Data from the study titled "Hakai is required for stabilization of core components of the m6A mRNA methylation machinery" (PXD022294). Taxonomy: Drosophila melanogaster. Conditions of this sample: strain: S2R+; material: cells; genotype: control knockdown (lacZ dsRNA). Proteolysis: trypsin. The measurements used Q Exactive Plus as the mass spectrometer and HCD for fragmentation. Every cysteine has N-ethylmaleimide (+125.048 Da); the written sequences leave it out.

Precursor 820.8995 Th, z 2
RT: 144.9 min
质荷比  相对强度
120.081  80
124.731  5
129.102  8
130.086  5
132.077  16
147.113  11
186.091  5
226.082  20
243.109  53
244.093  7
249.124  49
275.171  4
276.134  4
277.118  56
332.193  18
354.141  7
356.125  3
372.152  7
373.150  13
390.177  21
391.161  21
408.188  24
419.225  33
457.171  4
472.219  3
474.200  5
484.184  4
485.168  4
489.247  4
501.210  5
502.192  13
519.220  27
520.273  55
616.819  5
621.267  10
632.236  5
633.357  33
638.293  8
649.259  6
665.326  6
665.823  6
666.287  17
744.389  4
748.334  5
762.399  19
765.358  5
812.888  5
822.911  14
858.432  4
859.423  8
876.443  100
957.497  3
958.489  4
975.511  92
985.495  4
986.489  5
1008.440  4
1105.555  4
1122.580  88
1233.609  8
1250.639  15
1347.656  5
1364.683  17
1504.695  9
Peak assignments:
m/z 147.113: y1
m/z 275.171: y2
m/z 332.193: y3
m/z 419.225: y4
m/z 520.273: y5
m/z 633.357: y6
m/z 762.399: y7
m/z 876.443: y8
m/z 975.511: y9
m/z 1122.580: y10
m/z 1250.639: y11
m/z 1364.683: y12
m/z 277.118: b2
m/z 391.161: b3
m/z 519.220: b4
m/z 666.287: b5
m/z 765.358: b6
m/z 1008.440: b8
m/z 129.102: y1-18
m/z 130.086: y1-17
m/z 744.389: y7-18
m/z 858.432: y8-18
m/z 859.423: y8-17
m/z 957.497: y9-18
m/z 958.489: y9-17
m/z 1105.555: y10-17
m/z 1233.609: y11-17
m/z 616.819: y11-18(2+)
m/z 1347.656: y12-17
m/z 373.150: b3-18
m/z 501.210: b4-18
m/z 502.192: b4-17
m/z 649.259: b5-17
m/z 748.334: b6-17
m/z 249.124: a2
m/z 638.293: a5
m/z 226.082: EN-18 internal
m/z 243.109: NQ internal
m/z 244.093: EN internal
m/z 276.134: QF internal
m/z 354.141: ENQ-18 internal
m/z 372.152: ENQ internal
m/z 390.177: NQF internal
m/z 489.247: NQFV internal
m/z 120.081: imm(F)
Best hit: FENQFVNEITSGQK
Probability correct: 99%
Modifications: none; Chemical formula: C72H109N19O25; Mass error: +0.2 ppm; Matched intensity: 88%; Bonds covered: 12 of 13; Order taken from the database: F1-E2